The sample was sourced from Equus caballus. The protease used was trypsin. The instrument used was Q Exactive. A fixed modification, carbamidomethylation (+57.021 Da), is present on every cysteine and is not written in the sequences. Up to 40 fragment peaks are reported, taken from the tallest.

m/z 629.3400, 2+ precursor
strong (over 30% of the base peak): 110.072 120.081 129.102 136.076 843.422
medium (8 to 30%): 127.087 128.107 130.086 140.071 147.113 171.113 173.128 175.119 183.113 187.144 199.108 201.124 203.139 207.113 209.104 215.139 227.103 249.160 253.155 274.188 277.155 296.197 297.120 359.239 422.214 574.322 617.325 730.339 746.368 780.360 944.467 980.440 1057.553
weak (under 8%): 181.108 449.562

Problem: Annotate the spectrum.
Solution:
359.239	y3 +ARL
617.325	y5 +EE
746.368	y6 +E
843.422	y7 +P
422.214	y7^2
944.467	y8 +T
1057.553	y9 +L
201.124	b2 +VT
183.113	b2-H2O
296.197	b3-H2O
173.128	a2

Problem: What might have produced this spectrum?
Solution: VTLTPEEEARL (99%)

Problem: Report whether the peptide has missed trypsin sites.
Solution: 1, located after R10.

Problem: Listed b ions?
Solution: b2.

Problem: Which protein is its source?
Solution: L-lactate dehydrogenase (LDHA, A0A9L0S7B8), residues 400 to 410 (other genes whose proteins hold it: 1).